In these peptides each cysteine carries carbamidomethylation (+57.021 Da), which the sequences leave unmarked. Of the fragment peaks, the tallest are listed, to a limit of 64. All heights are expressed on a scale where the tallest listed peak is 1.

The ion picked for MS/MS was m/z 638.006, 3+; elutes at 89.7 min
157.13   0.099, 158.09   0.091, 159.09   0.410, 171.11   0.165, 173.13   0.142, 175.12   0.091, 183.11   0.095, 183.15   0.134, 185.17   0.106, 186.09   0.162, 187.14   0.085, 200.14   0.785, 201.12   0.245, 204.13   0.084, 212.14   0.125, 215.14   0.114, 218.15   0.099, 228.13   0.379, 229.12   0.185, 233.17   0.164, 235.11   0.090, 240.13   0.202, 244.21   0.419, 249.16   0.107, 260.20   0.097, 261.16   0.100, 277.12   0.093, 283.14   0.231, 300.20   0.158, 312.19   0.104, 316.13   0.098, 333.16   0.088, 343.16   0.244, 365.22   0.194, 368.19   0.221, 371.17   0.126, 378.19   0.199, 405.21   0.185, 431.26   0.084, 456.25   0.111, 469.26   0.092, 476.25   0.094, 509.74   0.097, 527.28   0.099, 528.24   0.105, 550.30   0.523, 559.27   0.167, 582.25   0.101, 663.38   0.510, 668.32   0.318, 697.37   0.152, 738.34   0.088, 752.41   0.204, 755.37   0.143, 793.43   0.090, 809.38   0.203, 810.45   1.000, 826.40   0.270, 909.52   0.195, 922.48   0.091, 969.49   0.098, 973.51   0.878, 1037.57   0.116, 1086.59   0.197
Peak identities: 218.15 is y2 +AK, 365.22 is y3 +F, 183.11 is y3^2+, 550.30 is y5 +GQ, 663.38 is y6 +L, 810.45 is y7 +F, 973.51 is y8 +Y, 1086.59 is y9 +I, 228.13 is b2 +NI, 343.16 is b3 +D, 456.25 is b4 +I, 527.28 is b5 +A, 755.37 is b7 +NN, 826.40 is b8 +A, 201.12 is y2-NH3, 476.25 is y4-NH3, 793.43 is y7-NH3, 738.34 is b7-NH3, 809.38 is b8-NH3, 922.48 is b9-NH3, 200.14 is a2, 158.09 is int AN-CO, 171.11 is int LG, 186.09 is int AN, 229.12 is int ID, 233.17 is int FL-CO, 261.16 is int FL, 333.16 is int GQF, 371.17 is int ANNA
Likeliest peptide: NIDIANNAIYFLGQFAK
Estimated confidence: secure
Modified residues: none; Elemental formula: C89H134N22O25; Calculated monoisotopic mass: 1910.9890 Da; Backbone bonds with an ion: 12 of 16; Protein match: HEAT repeat domain containing protein (EHI_151640, C4LSK5); Location: 897-913; Species: Entamoeba histolytica; Residues the ladder does not order: N1-I2, G13-Q14, A16-K17

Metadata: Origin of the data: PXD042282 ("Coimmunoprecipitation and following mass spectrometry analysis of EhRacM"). The sample was obtained from Entamoeba histolytica HM-1:IMSS. Experimental condition: strain: HM-1:IMSS; material: trophozoites; genotype: empty vector (pEhEx-HA mock); treatment: DSP crosslinking; medium: BIS medium; extract: anti-HA co-immunoprecipitation eluate. The enzyme used for digestion was trypsin. Mass spectrometer used: Orbitrap Fusion Lumos.